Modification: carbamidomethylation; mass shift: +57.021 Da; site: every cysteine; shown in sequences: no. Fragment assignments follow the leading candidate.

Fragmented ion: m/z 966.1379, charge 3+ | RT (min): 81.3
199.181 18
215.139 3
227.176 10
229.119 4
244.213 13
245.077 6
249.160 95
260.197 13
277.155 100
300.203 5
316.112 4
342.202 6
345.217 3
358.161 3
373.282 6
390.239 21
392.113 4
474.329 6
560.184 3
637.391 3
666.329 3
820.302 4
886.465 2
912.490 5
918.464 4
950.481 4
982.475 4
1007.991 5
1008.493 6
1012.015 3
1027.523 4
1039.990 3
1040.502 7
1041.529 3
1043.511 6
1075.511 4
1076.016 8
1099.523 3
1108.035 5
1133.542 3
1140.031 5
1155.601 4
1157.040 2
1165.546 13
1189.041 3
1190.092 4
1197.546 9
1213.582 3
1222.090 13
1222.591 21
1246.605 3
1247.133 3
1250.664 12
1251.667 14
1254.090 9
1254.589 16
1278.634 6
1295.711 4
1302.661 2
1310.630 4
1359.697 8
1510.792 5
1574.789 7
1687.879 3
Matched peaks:
260.20  y2 +LK
373.28  y3 +I
474.33  y4 +T
637.39  y5 +Y
912.49  y7 +QM[+15.9949]
1027.52  y8 +D
1155.60  y9 +K
1359.70  y11 +GF
1574.79  y13 +SQ
1687.88  y14 +L
982.48  y16 2+ +EM[+15.9949]
1039.99  y17 2+ +D
1075.51  y18 2+ +A
1140.03  y19 2+ +E
1197.55  y20 2+ +D
1254.09  y21 2+ +L
1310.63  y22 2+ +I
277.16  b2 +YL
390.24  b3 +I
1510.79  y13-CH4SO
950.48  y16-CH4SO 2+
1007.99  y17-CH4SO 2+
1043.51  y18-CH4SO 2+
1108.04  y19-CH4SO 2+
1165.55  y20-CH4SO 2+
1189.04  y20-NH3 2+
1222.09  y21-CH4SO 2+
1278.63  y22-CH4SO 2+
249.16  a2
199.18  int(LI-CO)
215.14  int(TI)
227.18  int(LI)
229.12  int(LD)
245.08  int(DE)
316.11  int(DEA)
342.20  int(ILD)
358.16  int(LDE)
392.11  int(DEM[+15.9949])
1008.49  y17-CH4SO 2+ isotope
1076.02  y18 2+ isotope
1222.59  y21-CH4SO 2+ isotope
1254.59  y21 2+ isotope
Candidate peptides:
#1 YLILDEADEM[+15.9949]LSQGFKDQM[+15.9949]YTILK - 0.99
Molecular formula: C129H202N28O43S2; Calculated monoisotopic mass: 2895.3922 Da; Precursor error: -0.1 ppm; Intensity explained: 82%; From protein: RNA helicase (EHI_093900, C4LYI1); Residues: 163-186

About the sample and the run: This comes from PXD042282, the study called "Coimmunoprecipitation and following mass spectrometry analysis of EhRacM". The analysed material came from Entamoeba histolytica HM-1:IMSS. Conditions of this sample: strain: HM-1:IMSS; material: trophozoites; genotype: empty vector (pEhEx-HA mock); treatment: DSP crosslinking; medium: BIS medium; extract: anti-HA co-immunoprecipitation eluate. Proteins were cut into peptides with trypsin. Which instrument? Orbitrap Fusion Lumos.